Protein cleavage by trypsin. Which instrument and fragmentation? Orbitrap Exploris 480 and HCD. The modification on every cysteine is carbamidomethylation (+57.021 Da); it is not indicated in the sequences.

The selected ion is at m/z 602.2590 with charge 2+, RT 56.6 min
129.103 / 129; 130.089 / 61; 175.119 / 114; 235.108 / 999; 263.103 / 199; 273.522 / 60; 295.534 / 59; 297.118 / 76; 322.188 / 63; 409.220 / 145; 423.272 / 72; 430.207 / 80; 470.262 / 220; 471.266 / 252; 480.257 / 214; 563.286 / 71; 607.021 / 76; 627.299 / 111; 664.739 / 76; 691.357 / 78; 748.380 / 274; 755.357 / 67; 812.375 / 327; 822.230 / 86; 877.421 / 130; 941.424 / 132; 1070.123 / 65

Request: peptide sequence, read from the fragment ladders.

A precursor at m/z 602.2590 with charge 2+ means a neutral mass of 1202.503 Da.

Start at 19.018 (water plus a proton) and follow the y series from the C-terminus:
y1 175.119: +156.101 = R
y2 322.188: +147.069 = F
y3 409.220: +87.032 = S
y4 480.257: +71.037 = A
y5 627.299: +147.042 = M(+15.99)
y6 755.357: +128.058 = Q
y7 812.375: +57.018 = G
y8 941.424: +129.049 = E
Step from the last y ion to MH+: 262.09 = a gap that fits D + F, or M + M (order open)

What the steps support is (262.09 Da)EGQM(+15.99)ASFR; they leave the rest open.

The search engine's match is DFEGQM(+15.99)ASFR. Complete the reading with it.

DF accounts for the 262.09 gap (calc. 262.095).
Peptide mass: 1202.503 Da (calculated).

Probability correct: 99%
Assigned peaks: {"235.108": "a2", "812.375": "y7", "748.380": "y7-CH4SO", "480.257": "y4", "263.103": "b2", "409.220": "y3", "941.424": "y8", "877.421": "y8-CH4SO", "175.119": "y1", "627.299": "y5", "691.357": "y6-CH4SO", "755.357": "y6", "322.188": "y2"}